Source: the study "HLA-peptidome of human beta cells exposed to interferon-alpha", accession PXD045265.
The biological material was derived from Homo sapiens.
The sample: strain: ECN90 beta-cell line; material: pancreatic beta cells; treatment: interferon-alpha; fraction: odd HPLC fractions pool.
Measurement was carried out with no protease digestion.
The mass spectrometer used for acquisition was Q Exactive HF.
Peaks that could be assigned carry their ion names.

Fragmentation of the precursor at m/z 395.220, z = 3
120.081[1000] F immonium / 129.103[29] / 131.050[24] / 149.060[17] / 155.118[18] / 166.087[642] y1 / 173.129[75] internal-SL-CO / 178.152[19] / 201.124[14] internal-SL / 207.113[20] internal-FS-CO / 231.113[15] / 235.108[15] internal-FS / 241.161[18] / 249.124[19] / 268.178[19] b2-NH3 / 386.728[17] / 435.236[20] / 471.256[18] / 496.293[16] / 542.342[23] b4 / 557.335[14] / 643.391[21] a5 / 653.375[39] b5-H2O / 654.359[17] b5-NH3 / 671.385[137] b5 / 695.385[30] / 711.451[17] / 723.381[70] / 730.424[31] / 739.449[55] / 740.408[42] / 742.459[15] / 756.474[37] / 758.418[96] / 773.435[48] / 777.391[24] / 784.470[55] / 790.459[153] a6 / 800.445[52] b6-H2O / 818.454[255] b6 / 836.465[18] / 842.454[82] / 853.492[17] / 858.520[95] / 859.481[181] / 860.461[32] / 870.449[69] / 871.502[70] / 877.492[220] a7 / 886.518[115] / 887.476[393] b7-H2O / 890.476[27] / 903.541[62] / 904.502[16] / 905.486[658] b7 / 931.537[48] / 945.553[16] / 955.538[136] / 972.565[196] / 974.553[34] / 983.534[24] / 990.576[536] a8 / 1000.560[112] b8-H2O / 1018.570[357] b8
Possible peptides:
1) KRKEEFSLF (almost certain)
Theoretical neutral mass: 1182.6397 Da
Cleavages seen: 5 of 8
Organism: Homo sapiens
Neutral mass: 1182.638 Da